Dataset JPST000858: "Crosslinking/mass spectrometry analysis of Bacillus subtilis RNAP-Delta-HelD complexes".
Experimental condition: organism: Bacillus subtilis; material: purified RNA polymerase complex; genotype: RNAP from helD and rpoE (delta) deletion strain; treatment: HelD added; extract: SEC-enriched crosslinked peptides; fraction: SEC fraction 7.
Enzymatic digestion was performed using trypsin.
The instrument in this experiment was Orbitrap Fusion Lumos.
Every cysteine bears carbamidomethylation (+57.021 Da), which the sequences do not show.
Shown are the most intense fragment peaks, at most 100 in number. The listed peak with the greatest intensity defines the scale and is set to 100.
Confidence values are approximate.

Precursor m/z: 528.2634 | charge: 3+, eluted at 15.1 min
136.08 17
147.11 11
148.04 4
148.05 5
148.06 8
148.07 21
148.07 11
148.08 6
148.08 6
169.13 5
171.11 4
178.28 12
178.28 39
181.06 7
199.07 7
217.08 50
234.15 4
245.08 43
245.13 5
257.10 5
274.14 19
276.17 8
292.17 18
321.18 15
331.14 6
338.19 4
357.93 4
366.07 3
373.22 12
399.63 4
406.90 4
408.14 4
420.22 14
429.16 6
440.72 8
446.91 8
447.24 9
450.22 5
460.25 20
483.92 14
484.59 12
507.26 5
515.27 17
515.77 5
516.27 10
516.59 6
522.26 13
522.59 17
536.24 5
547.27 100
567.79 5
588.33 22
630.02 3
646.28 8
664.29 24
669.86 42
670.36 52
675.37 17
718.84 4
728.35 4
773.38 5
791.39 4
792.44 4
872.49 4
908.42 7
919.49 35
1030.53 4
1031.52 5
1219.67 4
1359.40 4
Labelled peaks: 147.11 = y1+ +K | 234.15 = y2+ +S | 321.18 = y3+ +S | 450.22 = y4+ +E | 547.27 = y5+ +P | 274.14 = y5++ | 675.37 = y6+ +K | 338.19 = y6++ | 919.49 = y8+ +PF | 460.25 = y8++ | 588.33 = y10++ +KQ | 669.86 = y11++ +Y | 446.91 = y11+++ | 245.08 = b2+ +DE | 408.14 = b3+ +Y | 536.24 = b4+ +K | 664.29 = b5+ +Q | 908.42 = b7+ +PF | 718.84 = b12++ | 1030.53 = y9-NH3+ | 515.27 = y9-H2O++ | 515.77 = y9-NH3++ | 646.28 = b5-H2O+ | 217.08 = a2+ | 522.26 = precursor-H2O+++ | 522.59 = precursor-NH3+++ | 245.13 = int(PF) | 276.17 = int(FK) | 292.17 = int(YK) | 373.22 = int(PFK) | 420.22 = int(YKQ) | 136.08 = imm Y | 447.24 = y11+++ iso1 | 670.36 = y11++ iso1 | 1031.52 = y9-NH3+ iso1
First choice: DEYKQPFKPESSK
Certainty: 99%
Not ruled out: none in contention
Error: +0.6 ppm; Backbone bonds with an ion: 10 of 12; Precursor neutral mass: 1581.768 Da